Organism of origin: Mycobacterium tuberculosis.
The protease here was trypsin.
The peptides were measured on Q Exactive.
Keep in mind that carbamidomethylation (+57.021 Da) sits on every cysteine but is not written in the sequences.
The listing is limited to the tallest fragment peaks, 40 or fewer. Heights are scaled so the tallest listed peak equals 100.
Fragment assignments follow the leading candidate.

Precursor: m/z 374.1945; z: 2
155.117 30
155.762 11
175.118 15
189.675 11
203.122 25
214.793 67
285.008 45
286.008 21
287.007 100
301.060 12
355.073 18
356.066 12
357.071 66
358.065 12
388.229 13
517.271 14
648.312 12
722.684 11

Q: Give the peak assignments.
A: y1 at 175.118, a2 at 203.122, y4 at 388.229, y5 at 517.271, y6 at 648.312

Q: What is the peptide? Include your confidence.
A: VMEAAAR [secure, 99%]

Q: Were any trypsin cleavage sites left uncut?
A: Missed cleavages: none.

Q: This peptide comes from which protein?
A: Pup deamidase/depupylase (dop, P9WNU9), residues 122 to 128.

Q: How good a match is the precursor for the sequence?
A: The mass error is -0.1 ppm, as the calculated m/z is 374.1945.